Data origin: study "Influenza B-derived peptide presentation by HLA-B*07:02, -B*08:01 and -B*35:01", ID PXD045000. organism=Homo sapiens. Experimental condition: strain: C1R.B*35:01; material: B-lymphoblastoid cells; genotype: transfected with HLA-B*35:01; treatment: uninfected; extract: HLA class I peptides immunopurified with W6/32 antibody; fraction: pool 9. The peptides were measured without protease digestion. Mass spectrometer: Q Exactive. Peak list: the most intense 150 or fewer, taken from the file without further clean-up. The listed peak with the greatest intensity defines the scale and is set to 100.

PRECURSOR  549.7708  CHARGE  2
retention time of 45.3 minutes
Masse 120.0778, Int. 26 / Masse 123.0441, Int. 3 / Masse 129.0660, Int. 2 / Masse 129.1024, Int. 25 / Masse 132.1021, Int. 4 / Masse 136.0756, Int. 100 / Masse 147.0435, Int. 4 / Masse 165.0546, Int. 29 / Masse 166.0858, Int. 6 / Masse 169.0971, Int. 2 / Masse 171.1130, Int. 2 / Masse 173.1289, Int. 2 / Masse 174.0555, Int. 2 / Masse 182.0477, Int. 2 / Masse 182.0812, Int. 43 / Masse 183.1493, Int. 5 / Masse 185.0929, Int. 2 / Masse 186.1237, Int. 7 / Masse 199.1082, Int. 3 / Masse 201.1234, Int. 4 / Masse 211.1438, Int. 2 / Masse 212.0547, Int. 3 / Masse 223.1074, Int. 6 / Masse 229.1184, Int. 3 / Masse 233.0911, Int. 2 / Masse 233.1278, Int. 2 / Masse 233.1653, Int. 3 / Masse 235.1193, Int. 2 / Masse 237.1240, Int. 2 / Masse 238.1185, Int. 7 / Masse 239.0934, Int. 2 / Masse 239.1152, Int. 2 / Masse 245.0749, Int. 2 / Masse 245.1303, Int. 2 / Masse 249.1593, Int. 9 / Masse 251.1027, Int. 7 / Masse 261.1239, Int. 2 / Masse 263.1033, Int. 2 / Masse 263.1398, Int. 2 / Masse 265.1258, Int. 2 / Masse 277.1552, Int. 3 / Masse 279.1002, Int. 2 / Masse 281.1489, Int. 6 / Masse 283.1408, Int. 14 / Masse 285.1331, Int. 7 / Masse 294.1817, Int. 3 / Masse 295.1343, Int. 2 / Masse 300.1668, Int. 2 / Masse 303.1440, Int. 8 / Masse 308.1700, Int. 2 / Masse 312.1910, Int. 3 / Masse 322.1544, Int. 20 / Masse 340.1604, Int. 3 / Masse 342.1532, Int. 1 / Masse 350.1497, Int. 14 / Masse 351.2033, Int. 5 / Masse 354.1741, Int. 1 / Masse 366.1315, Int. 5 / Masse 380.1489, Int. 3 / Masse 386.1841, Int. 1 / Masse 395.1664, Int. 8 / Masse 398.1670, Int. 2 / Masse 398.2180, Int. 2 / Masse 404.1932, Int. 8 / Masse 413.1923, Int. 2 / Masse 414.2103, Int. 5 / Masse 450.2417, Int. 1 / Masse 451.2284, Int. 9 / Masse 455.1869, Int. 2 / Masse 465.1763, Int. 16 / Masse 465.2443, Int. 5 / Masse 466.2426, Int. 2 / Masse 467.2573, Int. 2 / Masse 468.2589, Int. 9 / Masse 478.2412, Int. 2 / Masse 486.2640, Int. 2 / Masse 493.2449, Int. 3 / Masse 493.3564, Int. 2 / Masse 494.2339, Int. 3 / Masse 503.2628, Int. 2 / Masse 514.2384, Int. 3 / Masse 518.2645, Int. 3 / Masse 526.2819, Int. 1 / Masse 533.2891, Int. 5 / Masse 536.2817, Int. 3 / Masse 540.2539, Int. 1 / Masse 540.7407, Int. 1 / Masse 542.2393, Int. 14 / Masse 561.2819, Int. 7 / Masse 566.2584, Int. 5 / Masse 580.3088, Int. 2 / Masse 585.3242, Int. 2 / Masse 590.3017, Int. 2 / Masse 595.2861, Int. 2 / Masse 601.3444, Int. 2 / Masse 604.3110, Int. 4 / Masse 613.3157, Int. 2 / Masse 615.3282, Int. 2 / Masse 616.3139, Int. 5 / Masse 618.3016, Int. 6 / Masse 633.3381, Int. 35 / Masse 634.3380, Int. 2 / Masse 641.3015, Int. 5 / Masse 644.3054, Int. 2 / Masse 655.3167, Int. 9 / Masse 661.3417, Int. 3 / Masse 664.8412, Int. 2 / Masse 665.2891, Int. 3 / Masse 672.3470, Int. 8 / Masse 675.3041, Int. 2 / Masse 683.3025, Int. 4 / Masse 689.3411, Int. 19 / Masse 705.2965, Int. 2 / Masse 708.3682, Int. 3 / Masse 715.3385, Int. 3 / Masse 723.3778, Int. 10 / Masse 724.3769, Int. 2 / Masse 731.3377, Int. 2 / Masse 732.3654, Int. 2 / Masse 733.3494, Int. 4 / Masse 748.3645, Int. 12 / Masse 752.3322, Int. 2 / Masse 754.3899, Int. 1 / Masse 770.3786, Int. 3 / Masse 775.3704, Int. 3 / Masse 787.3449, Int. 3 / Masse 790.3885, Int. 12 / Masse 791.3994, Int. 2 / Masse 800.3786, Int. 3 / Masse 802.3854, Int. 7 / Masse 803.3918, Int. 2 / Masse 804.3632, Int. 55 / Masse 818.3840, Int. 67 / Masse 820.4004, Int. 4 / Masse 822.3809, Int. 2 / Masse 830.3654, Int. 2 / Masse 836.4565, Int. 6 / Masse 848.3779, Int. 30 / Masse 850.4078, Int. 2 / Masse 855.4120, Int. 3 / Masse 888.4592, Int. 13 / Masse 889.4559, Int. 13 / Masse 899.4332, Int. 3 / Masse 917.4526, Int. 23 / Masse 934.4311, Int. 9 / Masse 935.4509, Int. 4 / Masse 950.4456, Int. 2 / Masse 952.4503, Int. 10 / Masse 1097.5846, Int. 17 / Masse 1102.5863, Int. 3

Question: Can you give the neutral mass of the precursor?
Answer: In daltons, 1097.527, from (m/z − 1.00728) × 2.

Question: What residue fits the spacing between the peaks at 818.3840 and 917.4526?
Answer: Taking the difference yields 99.0686, in agreement with valine (V), residue mass 99.0684.

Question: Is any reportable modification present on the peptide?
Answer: No, there is none to report.

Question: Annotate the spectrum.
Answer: y1 = 182.0812, y2 = 281.1489, y6 = 675.3041, y7 = 822.3809, b2 = 277.1552, b4 = 561.2819, b5 = 618.3016, b6 = 689.3411, b7 = 818.3840, b8 = 917.4526, y2-H2O = 263.1398, y7-H2O = 804.3632, b7-H2O = 800.3786, b8-H2O = 899.4332, a2 = 249.1593, a4 = 533.2891, a6 = 661.3417, a7 = 790.3885, a8 = 889.4559, internal HGAE = 395.1664, internal IFH = 398.2180, internal FHGA = 413.1923, Y immonium = 136.0756

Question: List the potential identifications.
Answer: YIFHGAEVY, 0.99

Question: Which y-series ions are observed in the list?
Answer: y1, y2, y6 and y7.

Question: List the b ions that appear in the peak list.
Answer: b2, b4, b5, b6, b7 and b8.